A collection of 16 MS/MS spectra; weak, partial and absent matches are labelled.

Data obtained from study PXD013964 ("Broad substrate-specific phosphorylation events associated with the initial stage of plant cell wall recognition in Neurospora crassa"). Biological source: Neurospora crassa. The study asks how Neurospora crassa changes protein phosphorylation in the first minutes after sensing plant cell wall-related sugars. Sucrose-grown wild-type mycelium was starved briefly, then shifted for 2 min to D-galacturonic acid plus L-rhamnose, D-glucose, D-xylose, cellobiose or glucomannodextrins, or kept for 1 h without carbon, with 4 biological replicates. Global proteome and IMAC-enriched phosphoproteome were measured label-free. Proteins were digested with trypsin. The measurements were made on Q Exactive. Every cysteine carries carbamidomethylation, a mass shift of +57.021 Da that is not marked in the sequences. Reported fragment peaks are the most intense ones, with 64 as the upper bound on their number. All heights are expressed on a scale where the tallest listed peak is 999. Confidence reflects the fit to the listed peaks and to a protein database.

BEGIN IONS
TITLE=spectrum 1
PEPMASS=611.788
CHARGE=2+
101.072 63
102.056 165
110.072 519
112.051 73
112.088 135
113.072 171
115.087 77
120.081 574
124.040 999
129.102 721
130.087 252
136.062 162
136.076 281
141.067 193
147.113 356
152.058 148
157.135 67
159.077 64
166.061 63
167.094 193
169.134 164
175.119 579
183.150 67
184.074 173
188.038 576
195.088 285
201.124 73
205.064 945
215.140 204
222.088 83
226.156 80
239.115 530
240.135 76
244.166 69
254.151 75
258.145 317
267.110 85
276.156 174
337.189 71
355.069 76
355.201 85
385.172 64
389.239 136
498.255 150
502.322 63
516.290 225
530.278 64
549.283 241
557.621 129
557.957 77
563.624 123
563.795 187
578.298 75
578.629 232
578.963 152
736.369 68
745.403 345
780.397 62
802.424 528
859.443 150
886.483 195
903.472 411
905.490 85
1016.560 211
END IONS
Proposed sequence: THS(ph)SIDLLEK (prob. 0.65); alternatively THSS(ph)IDLLEK (prob. 0.35)
The doubt is over which residue is modified.
Protein's organism: Neurospora crassa
Peaks accounted for, taking the likeliest candidate:
* 102.056 = E immonium
* 110.072 = H immonium
* 129.102 = y1-H2O
* 130.087 = y1-NH3
* 147.113 = y1
* 239.115 = b2
* 258.145 = y2-H2O
* 276.156 = y2
* 389.239 = y3
* 502.322 = y4
* 736.369 = b7-H3PO4
* 886.483 = y8-H3PO4

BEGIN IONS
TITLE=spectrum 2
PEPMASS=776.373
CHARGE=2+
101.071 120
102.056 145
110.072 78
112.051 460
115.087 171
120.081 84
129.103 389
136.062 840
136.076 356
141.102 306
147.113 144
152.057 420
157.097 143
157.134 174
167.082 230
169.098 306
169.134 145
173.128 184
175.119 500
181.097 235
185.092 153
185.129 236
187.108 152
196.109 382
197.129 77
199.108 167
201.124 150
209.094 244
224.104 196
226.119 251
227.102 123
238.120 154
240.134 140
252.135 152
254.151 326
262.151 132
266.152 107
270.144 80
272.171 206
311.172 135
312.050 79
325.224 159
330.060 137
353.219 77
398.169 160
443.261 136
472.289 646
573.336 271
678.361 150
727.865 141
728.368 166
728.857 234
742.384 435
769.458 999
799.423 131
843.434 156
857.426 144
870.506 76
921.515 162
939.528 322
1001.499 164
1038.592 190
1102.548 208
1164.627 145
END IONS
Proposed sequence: VGDGSVS(ph)TPVTPISR (prob. 0.95)
Cleavages seen: 7 of 14; Protein's organism: Neurospora crassa; Order taken from the database: V1-G2, D3-S7, P9-V10, P12-I13
Peaks accounted for:
* 129.103 = a2
* 157.097 = b2
* 175.119 = y1
* 262.151 = y2
* 398.169 = b5-H2O
* 472.289 = y4
* 573.336 = y5
* 769.458 = y7
* 870.506 = y8
* 939.528 = y9-H3PO4
* 1038.592 = y10-H3PO4

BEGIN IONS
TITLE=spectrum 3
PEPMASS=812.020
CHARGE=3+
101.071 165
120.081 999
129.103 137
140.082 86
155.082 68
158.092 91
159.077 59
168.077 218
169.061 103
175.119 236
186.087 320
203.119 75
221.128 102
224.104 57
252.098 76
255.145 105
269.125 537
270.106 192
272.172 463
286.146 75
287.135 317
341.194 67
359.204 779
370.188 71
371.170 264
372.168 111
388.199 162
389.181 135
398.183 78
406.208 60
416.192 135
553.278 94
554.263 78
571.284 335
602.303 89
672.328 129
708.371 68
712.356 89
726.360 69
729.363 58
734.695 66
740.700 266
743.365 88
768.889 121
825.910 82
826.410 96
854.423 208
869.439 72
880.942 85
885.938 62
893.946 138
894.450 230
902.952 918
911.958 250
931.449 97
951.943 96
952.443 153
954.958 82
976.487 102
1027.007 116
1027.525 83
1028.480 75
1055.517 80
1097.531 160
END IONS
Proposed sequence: QGTFPGNLSRT(ph)PS(ph)STATPDSPR (prob. 0.50); alternatively QGTFPGNLS(ph)RTPS(ph)STATPDSPR (prob. 0.15); alternatively QGTFPGNLSRT(ph)PSST(ph)ATPDSPR (prob. 0.10); alternatively QGTFPGNLS(ph)RT(ph)PSSTATPDSPR (prob. 0.05); alternatively something unlisted (prob. 0.20)
The doubt is over which residue is modified.
Protein's organism: Neurospora crassa
Peaks accounted for, taking the likeliest candidate:
* 101.071 = a1
* 120.081 = F immonium
* 155.082 = int(PG)
* 158.092 = a2
* 159.077 = int(GT)
* 168.077 = b2-H2O
* 169.061 = b2-NH3
* 175.119 = y1
* 186.087 = b2
* 255.145 = y2-NH3
* 269.125 = b3-H2O
* 270.106 = b3-NH3
* 272.172 = y2
* 286.146 = y5²⁺
* 287.135 = b3
* 341.194 = y3-H2O
* 359.204 = y3
* 416.192 = b4-H2O
* 553.278 = y5-H2O
* 554.263 = y5-NH3
* 571.284 = y5
* 672.328 = y6
* 743.365 = y7
* 826.410 = y8-H2O
* 931.449 = y9
* 951.943 = y18-H3PO4²⁺
* 952.443 = y18-H3PO4²⁺+i
* 1097.531 = y11-H3PO4

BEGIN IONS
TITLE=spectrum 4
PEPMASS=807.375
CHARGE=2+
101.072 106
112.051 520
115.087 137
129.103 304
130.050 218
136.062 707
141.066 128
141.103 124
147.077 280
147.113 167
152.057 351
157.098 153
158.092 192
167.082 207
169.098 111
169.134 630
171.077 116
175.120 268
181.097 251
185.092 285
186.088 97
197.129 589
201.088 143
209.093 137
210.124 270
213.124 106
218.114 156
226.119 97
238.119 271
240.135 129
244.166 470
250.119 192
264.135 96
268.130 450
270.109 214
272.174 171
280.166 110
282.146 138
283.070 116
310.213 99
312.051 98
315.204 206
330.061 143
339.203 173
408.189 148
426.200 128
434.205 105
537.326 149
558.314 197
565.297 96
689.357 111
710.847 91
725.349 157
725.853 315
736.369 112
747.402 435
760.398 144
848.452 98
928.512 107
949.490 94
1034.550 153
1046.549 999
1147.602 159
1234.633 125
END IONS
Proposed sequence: TT(ph)PSTPTTPLSSTSR (prob. 0.80); alternatively T(ph)TPSTPTTPLSSTSR (prob. 0.20)
The doubt is over which residue is modified.
Protein's organism: Neurospora crassa
Peaks accounted for, taking the likeliest candidate:
* 158.092 = y1-NH3
* 175.120 = y1
* 185.092 = b2-H3PO4
* 282.146 = b3-H3PO4
* 283.070 = b2
* 565.297 = y11-H2O²⁺
* 747.402 = y7
* 848.452 = y8
* 949.490 = y9
* 1046.549 = y10
* 1147.602 = y11
* 1234.633 = y12

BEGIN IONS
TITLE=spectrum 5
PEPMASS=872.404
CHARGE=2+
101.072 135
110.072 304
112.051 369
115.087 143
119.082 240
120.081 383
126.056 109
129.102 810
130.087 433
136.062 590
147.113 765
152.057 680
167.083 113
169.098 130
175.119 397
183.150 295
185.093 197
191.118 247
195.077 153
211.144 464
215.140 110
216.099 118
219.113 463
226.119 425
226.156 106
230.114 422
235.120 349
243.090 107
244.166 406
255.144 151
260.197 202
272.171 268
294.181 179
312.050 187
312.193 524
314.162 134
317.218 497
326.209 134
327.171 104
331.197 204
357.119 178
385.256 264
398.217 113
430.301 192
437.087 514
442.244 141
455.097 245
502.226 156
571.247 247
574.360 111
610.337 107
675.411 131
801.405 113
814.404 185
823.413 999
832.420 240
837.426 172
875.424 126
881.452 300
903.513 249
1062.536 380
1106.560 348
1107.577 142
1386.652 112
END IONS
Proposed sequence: TERDS(ph)GQSQTGSLGLK (prob. 0.65); alternatively TERDSGQS(ph)QTGSLGLK (prob. 0.25); alternatively something unlisted (prob. 0.10)
The doubt is over which residue is modified.
Protein's organism: Neurospora crassa
Peaks accounted for, taking the likeliest candidate:
* 101.072 = Q immonium
* 129.102 = y1-H2O
* 130.087 = y1-NH3
* 147.113 = y1
* 260.197 = y2
* 317.218 = y3
* 430.301 = y4
* 502.226 = b4
* 571.247 = b5-H3PO4
* 574.360 = y6
* 675.411 = y7
* 823.413 = precursor-H3PO4²⁺

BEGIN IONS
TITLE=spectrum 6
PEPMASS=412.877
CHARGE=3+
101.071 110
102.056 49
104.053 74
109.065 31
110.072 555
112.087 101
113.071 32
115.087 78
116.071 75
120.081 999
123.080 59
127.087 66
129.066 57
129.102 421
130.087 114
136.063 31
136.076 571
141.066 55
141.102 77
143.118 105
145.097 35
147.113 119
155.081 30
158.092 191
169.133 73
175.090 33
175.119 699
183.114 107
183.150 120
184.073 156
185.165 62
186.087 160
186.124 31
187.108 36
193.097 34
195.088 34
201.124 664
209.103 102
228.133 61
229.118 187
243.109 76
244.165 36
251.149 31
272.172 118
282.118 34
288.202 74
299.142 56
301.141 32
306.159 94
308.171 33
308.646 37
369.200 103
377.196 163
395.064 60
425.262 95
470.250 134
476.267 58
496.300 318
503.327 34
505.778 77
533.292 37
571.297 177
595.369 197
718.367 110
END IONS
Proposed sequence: INAGYFTTGHR (prob. 0.99)
Cleavages seen: 6 of 10; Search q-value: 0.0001; Protein's organism: Neurospora crassa; Order taken from the database: I1-N2, A3-Y5, G9-H10
Peaks accounted for:
* 101.071 = int(AG-CO)
* 110.072 = H immonium
* 112.087 = R-NH3 immonium
* 120.081 = F immonium
* 129.066 = int(AG)
* 136.076 = Y immonium
* 158.092 = y1-NH3
* 175.119 = y1
* 186.087 = int(NA)
* 195.088 = int(GH)
* 228.133 = b2
* 243.109 = int(NAG)
* 369.200 = y3
* 470.250 = y4
* 571.297 = y5
* 718.367 = y6

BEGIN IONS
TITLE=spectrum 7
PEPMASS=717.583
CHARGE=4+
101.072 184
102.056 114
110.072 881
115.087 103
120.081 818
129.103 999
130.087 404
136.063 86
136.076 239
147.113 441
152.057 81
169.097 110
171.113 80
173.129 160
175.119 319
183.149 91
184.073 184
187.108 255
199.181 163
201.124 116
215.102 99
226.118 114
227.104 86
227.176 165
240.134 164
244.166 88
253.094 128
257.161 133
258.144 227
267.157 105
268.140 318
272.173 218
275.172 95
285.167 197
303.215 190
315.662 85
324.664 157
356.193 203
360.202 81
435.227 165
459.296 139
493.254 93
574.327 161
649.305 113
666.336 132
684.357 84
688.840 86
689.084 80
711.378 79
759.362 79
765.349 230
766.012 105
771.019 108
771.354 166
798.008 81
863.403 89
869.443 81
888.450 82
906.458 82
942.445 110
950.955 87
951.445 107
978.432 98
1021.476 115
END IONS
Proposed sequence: QRPQSS(ph)VDDFNYRPLDGTHDALQK (prob. 0.45); alternatively QRPQS(ph)SVDDFNYRPLDGTHDALQK (prob. 0.45)
The doubt is over which residue is modified.
Protein's organism: Neurospora crassa
Peaks accounted for, taking the likeliest candidate:
* 101.072 = a1
* 110.072 = H immonium
* 120.081 = F immonium
* 129.103 = y1-H2O
* 130.087 = y1-NH3
* 136.076 = Y immonium
* 147.113 = y1
* 187.108 = int(VD-CO)
* 215.102 = int(VD)
* 226.118 = int(PQ)
* 253.094 = int(HD)
* 257.161 = y2-H2O
* 258.144 = y2-NH3
* 267.157 = b2-H2O
* 268.140 = b2-NH3
* 275.172 = y2
* 285.167 = b2
* 356.193 = y6²⁺
* 435.227 = y8²⁺
* 459.296 = y4
* 493.254 = b4-NH3
* 574.327 = y5
* 666.336 = b6-H3PO4
* 711.378 = y6
* 869.443 = y8
* 950.955 = b16-H3PO4²⁺

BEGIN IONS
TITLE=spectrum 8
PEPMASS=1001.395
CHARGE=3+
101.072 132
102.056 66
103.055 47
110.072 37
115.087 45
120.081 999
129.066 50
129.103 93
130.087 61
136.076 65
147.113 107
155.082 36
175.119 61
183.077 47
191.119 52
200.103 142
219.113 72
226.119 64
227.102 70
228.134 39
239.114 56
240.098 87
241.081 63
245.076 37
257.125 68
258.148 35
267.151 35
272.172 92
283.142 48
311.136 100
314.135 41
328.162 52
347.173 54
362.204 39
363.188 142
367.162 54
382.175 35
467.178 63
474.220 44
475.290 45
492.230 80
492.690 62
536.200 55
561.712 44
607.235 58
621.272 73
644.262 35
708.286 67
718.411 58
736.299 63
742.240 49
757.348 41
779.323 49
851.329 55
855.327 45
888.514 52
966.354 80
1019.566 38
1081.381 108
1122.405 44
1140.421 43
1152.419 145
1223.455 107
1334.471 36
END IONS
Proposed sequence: YPS(ph)AENLESSFFAQQAADDDDEESEK (prob. 0.90)
Cleavages seen: 12 of 25; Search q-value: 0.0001; Protein's organism: Neurospora crassa; Order taken from the database: Y1-N6, E8-Q15, S24-E25
Peaks accounted for:
* 101.072 = Q immonium
* 102.056 = E immonium
* 120.081 = F immonium
* 129.103 = y1-H2O
* 130.087 = y1-NH3
* 136.076 = Y immonium
* 147.113 = y1
* 191.119 = int(FA-CO)
* 200.103 = int(AQ)
* 219.113 = int(FA)
* 228.134 = int(NL)
* 245.076 = int(DE)
* 257.125 = int(QQ)
* 258.148 = y2-H2O
* 328.162 = int(AQQ)
* 347.173 = int(FAQ)
* 363.188 = y3
* 382.175 = int(SFF)
* 474.220 = y4-H2O
* 492.230 = y4
* 621.272 = y5
* 644.262 = b6-H3PO4
* 736.299 = y6
* 742.240 = b6
* 757.348 = b7-H3PO4
* 851.329 = y7
* 855.327 = b7
* 966.354 = y8
* 1081.381 = y9
* 1140.421 = b10-H2O
* 1152.419 = y10
* 1223.455 = y11

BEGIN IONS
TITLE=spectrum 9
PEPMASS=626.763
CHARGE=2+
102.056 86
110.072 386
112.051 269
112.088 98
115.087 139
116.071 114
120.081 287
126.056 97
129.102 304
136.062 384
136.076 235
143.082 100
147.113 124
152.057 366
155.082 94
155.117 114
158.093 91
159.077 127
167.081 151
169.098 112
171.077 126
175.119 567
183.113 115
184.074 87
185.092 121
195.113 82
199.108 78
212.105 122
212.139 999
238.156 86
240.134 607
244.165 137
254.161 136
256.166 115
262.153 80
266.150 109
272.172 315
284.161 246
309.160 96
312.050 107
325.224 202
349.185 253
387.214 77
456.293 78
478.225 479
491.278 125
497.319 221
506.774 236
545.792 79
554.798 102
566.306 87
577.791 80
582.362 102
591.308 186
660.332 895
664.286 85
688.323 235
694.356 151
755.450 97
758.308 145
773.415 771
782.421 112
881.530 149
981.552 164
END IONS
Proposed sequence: TS(ph)LIS(ph)IESSR (prob. 0.80); alternatively T(ph)SLIS(ph)IESSR (prob. 0.15)
The doubt is over which residue is modified.
Protein's organism: Neurospora crassa
Peaks accounted for, taking the likeliest candidate:
* 102.056 = E immonium
* 112.088 = R-NH3 immonium
* 158.093 = y1-NH3
* 171.077 = b2-H3PO4
* 175.119 = y1
* 262.153 = y2
* 284.161 = b3-H3PO4
* 349.185 = y3
* 387.214 = y7-H3PO4²⁺
* 478.225 = y4
* 591.308 = y5
* 660.332 = y6-H3PO4
* 758.308 = y6
* 773.415 = y7-H3PO4

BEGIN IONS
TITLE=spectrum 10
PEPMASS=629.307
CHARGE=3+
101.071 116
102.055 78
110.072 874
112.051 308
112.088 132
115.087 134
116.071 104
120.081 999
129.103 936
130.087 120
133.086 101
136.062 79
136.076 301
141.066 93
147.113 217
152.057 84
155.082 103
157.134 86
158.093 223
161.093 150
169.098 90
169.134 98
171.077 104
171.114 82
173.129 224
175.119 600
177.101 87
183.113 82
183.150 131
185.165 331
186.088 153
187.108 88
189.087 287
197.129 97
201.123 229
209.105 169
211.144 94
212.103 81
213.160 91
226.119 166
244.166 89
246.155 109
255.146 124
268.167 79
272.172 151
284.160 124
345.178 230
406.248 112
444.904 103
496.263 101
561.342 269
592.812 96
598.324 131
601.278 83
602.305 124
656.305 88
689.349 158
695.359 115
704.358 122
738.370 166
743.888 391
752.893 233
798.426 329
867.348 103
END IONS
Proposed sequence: TSLPGHGTRT(ph)PVGSWPR (prob. 0.80); alternatively TSLPGHGT(ph)RTPVGSWPR (prob. 0.20)
The doubt is over which residue is modified.
Protein's organism: Neurospora crassa
Peaks accounted for, taking the likeliest candidate:
* 110.072 = H immonium
* 112.088 = R-NH3 immonium
* 158.093 = y1-NH3
* 161.093 = a2
* 171.077 = b2-H2O
* 175.119 = y1
* 189.087 = b2
* 255.146 = y2-NH3
* 268.167 = int(LPG)
* 272.172 = y2
* 284.160 = b3-H2O
* 598.324 = y11-H3PO4²⁺
* 602.305 = y5
* 695.359 = y13-H3PO4²⁺
* 743.888 = y14-H3PO4²⁺
* 798.426 = y7

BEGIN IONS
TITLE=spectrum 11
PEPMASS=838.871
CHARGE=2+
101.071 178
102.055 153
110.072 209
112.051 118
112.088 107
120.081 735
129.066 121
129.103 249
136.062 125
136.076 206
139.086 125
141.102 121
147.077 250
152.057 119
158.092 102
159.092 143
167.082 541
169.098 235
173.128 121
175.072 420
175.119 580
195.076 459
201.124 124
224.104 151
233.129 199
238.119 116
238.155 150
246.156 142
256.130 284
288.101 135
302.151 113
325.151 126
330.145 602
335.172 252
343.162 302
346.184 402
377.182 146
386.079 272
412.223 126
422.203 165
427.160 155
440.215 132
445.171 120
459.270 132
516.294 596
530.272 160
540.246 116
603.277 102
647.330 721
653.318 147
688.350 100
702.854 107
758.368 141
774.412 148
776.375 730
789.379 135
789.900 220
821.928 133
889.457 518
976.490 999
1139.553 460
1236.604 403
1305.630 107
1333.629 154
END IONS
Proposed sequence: SSVS(ph)PYSLEMGLGNR (prob. 0.99)
Cleavages seen: 11 of 14; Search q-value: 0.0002; Protein's organism: Neurospora crassa; Order taken from the database: V3-S4, G13-N14
Peaks accounted for:
* 102.055 = E immonium
* 112.088 = R-NH3 immonium
* 136.076 = Y immonium
* 147.077 = a2
* 158.092 = y1-NH3
* 173.128 = int(SL-CO)
* 175.072 = b2
* 175.119 = y1
* 201.124 = int(SL)
* 256.130 = b3-H2O
* 343.162 = b4-H3PO4
* 346.184 = y3
* 440.215 = b5-H3PO4
* 459.270 = y4
* 516.294 = y5
* 603.277 = b6-H3PO4
* 647.330 = y6
* 653.318 = y12-H3PO4²⁺
* 702.854 = y13-H3PO4²⁺
* 758.368 = y7-H2O
* 776.375 = y7
* 889.457 = y8
* 976.490 = y9
* 1139.553 = y10
* 1236.604 = y11
* 1305.630 = y12-H3PO4

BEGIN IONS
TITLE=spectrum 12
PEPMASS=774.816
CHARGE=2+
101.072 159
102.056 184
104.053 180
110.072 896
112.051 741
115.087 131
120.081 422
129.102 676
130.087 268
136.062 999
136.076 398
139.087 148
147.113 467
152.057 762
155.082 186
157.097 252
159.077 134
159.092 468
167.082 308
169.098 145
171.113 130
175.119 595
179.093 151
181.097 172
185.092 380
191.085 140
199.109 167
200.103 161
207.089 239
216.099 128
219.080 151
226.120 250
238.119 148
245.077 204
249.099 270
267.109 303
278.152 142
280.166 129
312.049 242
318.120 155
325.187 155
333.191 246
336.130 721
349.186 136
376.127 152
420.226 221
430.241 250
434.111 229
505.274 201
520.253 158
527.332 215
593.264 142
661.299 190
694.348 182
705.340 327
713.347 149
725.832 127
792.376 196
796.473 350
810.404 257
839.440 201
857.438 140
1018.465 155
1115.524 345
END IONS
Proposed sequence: (ac)-SHS(ph)PPESPGMSWK (prob. 0.99)
Cleavages seen: 8 of 12; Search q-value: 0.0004; Protein's organism: Neurospora crassa; Order taken from the database: S1-H2, P5-E6, P8-M10
Peaks accounted for:
* 102.056 = a1
* 104.053 = M immonium
* 110.072 = H immonium
* 129.102 = y1-H2O
* 130.087 = y1-NH3
* 147.113 = y1
* 159.092 = W immonium
* 249.099 = b2-H2O
* 267.109 = b2
* 333.191 = y2
* 336.130 = b3-H3PO4
* 420.226 = y3
* 434.111 = b3
* 661.299 = y12-H3PO4²⁺
* 705.340 = y6
* 725.832 = precursor-H3PO4²⁺
* 792.376 = y7
* 1018.465 = y9
* 1115.524 = y10

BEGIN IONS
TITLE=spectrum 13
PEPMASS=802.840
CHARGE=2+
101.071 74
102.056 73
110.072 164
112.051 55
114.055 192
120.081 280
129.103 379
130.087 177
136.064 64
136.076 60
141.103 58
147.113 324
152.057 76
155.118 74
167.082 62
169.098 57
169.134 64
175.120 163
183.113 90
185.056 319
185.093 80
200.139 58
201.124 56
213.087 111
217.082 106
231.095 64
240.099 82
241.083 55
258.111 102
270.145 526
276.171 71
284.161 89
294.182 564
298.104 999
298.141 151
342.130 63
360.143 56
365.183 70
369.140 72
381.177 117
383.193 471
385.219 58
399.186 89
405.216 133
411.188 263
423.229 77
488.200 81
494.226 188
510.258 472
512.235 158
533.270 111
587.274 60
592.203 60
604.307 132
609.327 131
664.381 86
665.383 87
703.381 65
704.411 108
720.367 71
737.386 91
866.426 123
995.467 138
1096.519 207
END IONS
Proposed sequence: (ac)-ADS(ph)LTEEQVSEFK (prob. 0.99)
Cleavages seen: 10 of 12; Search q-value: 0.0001; Protein's organism: Neurospora crassa; Order taken from the database: D2-L4
Peaks accounted for:
* 101.071 = Q immonium
* 102.056 = E immonium
* 114.055 = b1
* 120.081 = F immonium
* 129.103 = y1-H2O
* 130.087 = y1-NH3
* 147.113 = y1
* 217.082 = int(SE)
* 240.099 = int(EQ-H2O)
* 258.111 = int(EQ)
* 276.171 = y2-H2O
* 294.182 = y2
* 298.104 = b3-H3PO4
* 342.130 = int(TEE-H2O)
* 360.143 = int(TEE)
* 405.216 = y3-H2O
* 411.188 = b4-H3PO4
* 423.229 = y3
* 488.200 = int(TEEQ)
* 510.258 = y4
* 512.235 = b5-H3PO4
* 592.203 = b5-H2O
* 609.327 = y5
* 737.386 = y6
* 866.426 = y7
* 995.467 = y8
* 1096.519 = y9

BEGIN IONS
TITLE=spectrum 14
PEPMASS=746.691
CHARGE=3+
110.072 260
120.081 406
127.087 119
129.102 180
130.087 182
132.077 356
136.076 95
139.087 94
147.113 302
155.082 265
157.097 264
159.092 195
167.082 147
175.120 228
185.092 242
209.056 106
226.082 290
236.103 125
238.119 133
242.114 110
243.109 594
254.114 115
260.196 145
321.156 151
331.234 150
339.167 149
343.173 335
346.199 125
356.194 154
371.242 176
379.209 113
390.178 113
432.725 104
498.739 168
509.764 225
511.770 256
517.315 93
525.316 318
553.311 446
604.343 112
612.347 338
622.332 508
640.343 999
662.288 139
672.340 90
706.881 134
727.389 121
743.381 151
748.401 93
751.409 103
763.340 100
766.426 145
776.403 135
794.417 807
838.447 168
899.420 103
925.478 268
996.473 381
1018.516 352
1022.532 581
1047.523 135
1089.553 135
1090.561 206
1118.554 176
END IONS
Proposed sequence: RGEPISPGPS(ph)SAPSSFSWAIK (prob. 0.65); alternatively RGEPISPGPSS(ph)APSSFSWAIK (prob. 0.35)
The doubt is over which residue is modified.
Protein's organism: Neurospora crassa
Peaks accounted for, taking the likeliest candidate:
* 120.081 = F immonium
* 127.087 = int(PG-CO)
* 129.102 = y1-H2O
* 130.087 = y1-NH3
* 147.113 = y1
* 155.082 = int(PG)
* 157.097 = int(SP-CO)
* 159.092 = W immonium
* 167.082 = int(SP-H2O)
* 185.092 = int(SP)
* 242.114 = int(SPG)
* 260.196 = y2
* 331.234 = y3
* 339.167 = int(SPGP)
* 343.173 = b3
* 511.770 = y9²⁺
* 517.315 = y4
* 525.316 = a5
* 553.311 = b5
* 604.343 = y5
* 612.347 = a6
* 622.332 = b6-H2O
* 640.343 = b6
* 751.409 = y6
* 766.426 = a8
* 776.403 = b8-H2O
* 794.417 = b8
* 838.447 = y7
* 925.478 = y8
* 1022.532 = y9
* 1047.523 = b11-H3PO4
* 1118.554 = b12-H3PO4

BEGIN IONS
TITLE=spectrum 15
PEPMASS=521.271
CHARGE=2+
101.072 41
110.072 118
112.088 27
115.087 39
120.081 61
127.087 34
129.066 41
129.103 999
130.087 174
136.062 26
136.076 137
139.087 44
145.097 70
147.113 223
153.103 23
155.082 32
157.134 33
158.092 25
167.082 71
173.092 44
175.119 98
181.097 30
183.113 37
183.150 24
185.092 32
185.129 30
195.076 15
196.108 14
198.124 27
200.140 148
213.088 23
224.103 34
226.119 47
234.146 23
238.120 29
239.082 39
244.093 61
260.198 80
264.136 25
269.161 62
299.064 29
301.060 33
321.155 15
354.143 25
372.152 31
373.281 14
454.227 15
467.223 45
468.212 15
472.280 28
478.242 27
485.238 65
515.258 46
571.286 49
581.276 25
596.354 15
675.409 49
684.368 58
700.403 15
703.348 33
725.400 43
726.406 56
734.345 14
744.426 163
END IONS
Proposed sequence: AKS(ph)TSNLLK (prob. 0.98)
Cleavages seen: 5 of 8; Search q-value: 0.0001; Protein's organism: Neurospora crassa; Order taken from the database: A1-K2, T4-N6
Peaks accounted for:
* 129.103 = y1-H2O
* 130.087 = y1-NH3
* 147.113 = y1
* 183.113 = b2-NH3
* 200.140 = b2
* 260.198 = y2
* 269.161 = b3-H3PO4
* 373.281 = y3
* 472.280 = precursor-H3PO4²⁺
* 571.286 = b6-H3PO4
* 675.409 = y6
* 684.368 = b7-H3PO4
* 744.426 = y7-H3PO4

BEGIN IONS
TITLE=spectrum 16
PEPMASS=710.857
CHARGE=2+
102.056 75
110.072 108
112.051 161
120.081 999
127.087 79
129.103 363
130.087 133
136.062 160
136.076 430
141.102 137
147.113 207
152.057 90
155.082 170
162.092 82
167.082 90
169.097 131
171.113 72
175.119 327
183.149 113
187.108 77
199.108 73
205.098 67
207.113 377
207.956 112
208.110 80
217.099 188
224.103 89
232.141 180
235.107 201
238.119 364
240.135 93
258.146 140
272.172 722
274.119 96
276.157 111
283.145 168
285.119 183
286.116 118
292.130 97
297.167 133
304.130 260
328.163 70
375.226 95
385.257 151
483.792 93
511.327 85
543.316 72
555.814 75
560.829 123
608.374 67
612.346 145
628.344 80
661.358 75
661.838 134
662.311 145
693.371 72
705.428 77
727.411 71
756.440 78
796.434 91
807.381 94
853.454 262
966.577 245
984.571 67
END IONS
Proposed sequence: APS(ph)TPKVDAVVEK (prob. 0.90); alternatively APST(ph)PKVDAVVEK (prob. 0.10)
The doubt is over which residue is modified.
Cleavages seen: 6 of 12; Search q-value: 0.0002; Protein's organism: Neurospora crassa; Order taken from the database: A1-P2, P5-V10
Peaks accounted for, taking the likeliest candidate:
* 102.056 = E immonium
* 129.103 = y1-H2O
* 130.087 = y1-NH3
* 141.102 = a2
* 147.113 = y1
* 169.097 = b2
* 238.119 = b3-H3PO4
* 258.146 = y2-H2O
* 276.157 = y2
* 375.226 = y3
* 483.792 = y9-H2O²⁺
* 543.316 = y10²⁺
* 966.577 = y9-H2O
* 984.571 = y9